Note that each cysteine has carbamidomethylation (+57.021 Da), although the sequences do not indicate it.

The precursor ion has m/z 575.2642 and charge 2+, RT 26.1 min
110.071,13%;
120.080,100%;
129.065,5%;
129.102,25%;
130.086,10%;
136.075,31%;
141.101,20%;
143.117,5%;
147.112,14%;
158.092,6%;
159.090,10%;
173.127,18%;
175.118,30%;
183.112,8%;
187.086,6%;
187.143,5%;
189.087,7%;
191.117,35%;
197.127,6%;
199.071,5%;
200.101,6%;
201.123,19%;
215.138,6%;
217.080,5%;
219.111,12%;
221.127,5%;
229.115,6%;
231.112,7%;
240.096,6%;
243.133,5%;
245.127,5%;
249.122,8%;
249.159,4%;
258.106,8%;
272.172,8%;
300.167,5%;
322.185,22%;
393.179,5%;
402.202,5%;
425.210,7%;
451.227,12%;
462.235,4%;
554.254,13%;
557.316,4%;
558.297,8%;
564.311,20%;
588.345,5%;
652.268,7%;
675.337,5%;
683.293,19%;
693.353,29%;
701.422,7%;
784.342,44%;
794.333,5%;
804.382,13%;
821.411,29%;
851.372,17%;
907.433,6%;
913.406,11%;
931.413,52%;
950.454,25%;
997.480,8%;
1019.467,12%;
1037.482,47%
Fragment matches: 120.080 Imm-F, 136.075 Imm-Y, 158.092 y1-NH3+, 175.118 y1+, 191.117 a2+, 219.111 b2+, 425.210 y3+, 554.254 y4+, 683.293 y5+, 784.342 y6+, 913.406 y7-H2O+, 931.413 y7+
Candidate sequences:
* AFFTEEYSR: confident
Molecular formula: C53H72N12O17 | Theoretical neutral mass: 1148.5138 Da | Intensity explained: 39% | Source protein: Dedicator of cytokinesis protein 2 (Dock2, Q8C3J5) | Residues: 1548-1556 | Precursor neutral mass: 1148.514 Da
Looks chimeric with: LSEQELEFR (2+, m/z 575.79): 201.123 b2+, 322.185 y2+, 451.227 y3+, 564.311 y4+, 693.353 y5+, 821.411 y6+, 950.454 y7+, 1037.482 y8+

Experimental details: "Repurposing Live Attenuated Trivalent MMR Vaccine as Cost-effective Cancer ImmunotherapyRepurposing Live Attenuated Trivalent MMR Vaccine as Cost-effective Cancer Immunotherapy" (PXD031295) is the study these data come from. Organism of origin: Mus musculus. Experimental condition: strain: Hepa 1-6 syngeneic tumor; material: tumor tissue, formalin-fixed paraffin-embedded. Digestion protease: trypsin. The peptides were measured on Orbitrap Exploris 480.